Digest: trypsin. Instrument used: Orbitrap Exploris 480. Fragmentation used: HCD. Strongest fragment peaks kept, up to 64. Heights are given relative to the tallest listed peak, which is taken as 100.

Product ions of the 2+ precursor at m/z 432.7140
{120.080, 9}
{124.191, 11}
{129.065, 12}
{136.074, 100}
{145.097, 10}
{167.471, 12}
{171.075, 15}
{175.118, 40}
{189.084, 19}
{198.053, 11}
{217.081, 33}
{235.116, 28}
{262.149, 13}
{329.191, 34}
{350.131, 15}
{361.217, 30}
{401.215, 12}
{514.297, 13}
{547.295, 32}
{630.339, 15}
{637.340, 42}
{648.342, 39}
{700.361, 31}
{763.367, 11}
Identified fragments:
y1 175.12
y2 262.15
y3 361.22
y4 547.30
y5 648.34
y6 763.37
b2 217.08
a2 189.08
Peptide call: TDTWVSR
Estimated confidence: secure
Could also be: n/a
Theoretical neutral mass: 863.4137 Da
Mass error: -0.3 ppm
Explained intensity: 37%
Precursor neutral mass: 863.413 Da
Stretches of unproven order: none